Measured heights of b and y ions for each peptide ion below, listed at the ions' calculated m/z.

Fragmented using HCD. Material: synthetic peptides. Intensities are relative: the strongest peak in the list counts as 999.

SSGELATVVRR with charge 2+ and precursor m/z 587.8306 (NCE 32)
- 175.071 : 110 b2
- 175.119 : 999 y1
- 232.093 : 50 b3
- 351.224 : 110 y6^2
- 361.135 : 350 b4
- 407.767 : 470 y7^2
- 430.288 : 70 y3
- 474.219 : 70 b5
- 500.799 : 180 y9^2
- 529.357 : 60 y4
- 544.315 : 160 y10^2
- 630.405 : 170 y5
- 701.442 : 230 y6
- 814.526 : 120 y7
- 1000.542 : 290 b10

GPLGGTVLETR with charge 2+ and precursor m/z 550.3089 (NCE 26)
- 155.081 : 729 b2
- 175.119 : 30 y1
- 268.166 : 380 b3
- 276.167 : 220 y2
- 325.187 : 200 b4
- 382.208 : 80 b5
- 405.209 : 120 y3
- 473.272 : 50 y9^2
- 483.256 : 50 b6
- 518.293 : 250 y4
- 521.798 : 260 y10^2
- 582.325 : 50 b7
- 617.362 : 190 y5
- 695.409 : 20 b8
- 718.409 : 150 y6
- 775.431 : 320 y7
- 824.451 : 30 b9
- 832.452 : 999 y8
- 945.536 : 310 y9

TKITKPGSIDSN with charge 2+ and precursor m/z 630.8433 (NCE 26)
- 133.061 : 100 y1
- 220.093 : 130 y2
- 230.150 : 659 b2
- 335.120 : 60 y3
- 343.234 : 340 b3
- 444.282 : 140 b4
- 448.204 : 10 y4
- 463.787 : 20 b9^2
- 516.272 : 10 y10^2
- 521.301 : 160 b10^2
- 564.817 : 120 b11^2
- 572.377 : 240 b5
- 580.320 : 120 y11^2
- 689.310 : 599 y7
- 726.451 : 20 b7
- 813.483 : 40 b8
- 817.405 : 150 y8
- 918.453 : 599 y9
- 926.567 : 110 b9
- 1031.537 : 999 y10
- 1041.594 : 160 b10
- 1128.626 : 60 b11

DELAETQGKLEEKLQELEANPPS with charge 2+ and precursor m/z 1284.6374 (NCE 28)
- 203.103 : 90 y2
- 245.077 : 20 b2
- 300.155 : 999 y3
- 358.161 : 30 b3
- 414.198 : 80 y4
- 429.198 : 40 b4
- 485.235 : 10 y5
- 558.241 : 30 b5
- 614.278 : 20 y6
- 659.288 : 20 b6
- 727.362 : 20 y7
- 844.368 : 10 b8
- 921.460 : 20 b16^2
- 978.002 : 30 b17^2
- 1006.021 : 30 y18^2
- 1042.523 : 60 b18^2
- 1078.042 : 100 b19^2
- 1085.547 : 30 b10
- 1135.063 : 470 b20^2
- 1183.590 : 100 b21^2
- 1214.590 : 30 b11
- 1232.116 : 10 b22^2
- 1343.633 : 20 b12